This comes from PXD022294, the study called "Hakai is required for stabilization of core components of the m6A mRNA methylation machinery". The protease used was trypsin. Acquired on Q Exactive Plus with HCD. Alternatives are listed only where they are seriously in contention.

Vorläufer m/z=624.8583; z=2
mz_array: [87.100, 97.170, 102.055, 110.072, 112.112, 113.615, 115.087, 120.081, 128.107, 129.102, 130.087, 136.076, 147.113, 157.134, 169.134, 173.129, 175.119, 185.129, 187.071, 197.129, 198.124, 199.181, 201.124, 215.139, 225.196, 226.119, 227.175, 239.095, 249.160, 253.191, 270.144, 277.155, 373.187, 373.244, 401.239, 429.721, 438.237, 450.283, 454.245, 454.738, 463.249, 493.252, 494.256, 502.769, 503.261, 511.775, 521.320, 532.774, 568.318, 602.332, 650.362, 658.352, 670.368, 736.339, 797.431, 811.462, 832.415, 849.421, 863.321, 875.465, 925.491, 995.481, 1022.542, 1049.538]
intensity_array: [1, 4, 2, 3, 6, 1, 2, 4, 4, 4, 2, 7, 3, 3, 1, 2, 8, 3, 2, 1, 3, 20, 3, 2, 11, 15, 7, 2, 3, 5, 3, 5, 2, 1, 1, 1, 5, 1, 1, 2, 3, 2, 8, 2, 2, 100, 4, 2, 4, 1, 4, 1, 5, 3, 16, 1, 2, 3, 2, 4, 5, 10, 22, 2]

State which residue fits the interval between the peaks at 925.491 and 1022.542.
Subtraction gives 97.051, which matches the residue mass of proline (P) (97.053).

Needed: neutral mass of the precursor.
The value is 1247.702 Da, the product of (m/z − 1.00728) and 2.

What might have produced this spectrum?
* LLPQFEAFKR (prob. 99%)

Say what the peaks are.
y8 2+ 511.775
y8 1022.542
a2 199.181
y6 797.431
internal-PQ 226.119
y1 175.119
b2 227.175
y7 925.491
imm(F) 120.081
y5 650.362
y9 2+ 568.318
y4 521.320
internal-PQ-CO 198.124
y7 2+ 463.249
y7-NH3 2+ 454.738
imm(E) 102.055
y8-NH3 2+ 503.261
y8-H2O 2+ 502.769
internal-PQF 373.187
y7-H2O 2+ 454.245
y3 450.283

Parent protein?
Phosphoribosylformylglycinamidine synthase (Pfas, P35421), residues 1161 to 1170.

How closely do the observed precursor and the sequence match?
The calculated value is m/z 624.8586, and the resulting error is -0.5 ppm.

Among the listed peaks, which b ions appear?
b2.

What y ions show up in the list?
y1, y3, y4, y5, y6, y7, y8 and y9.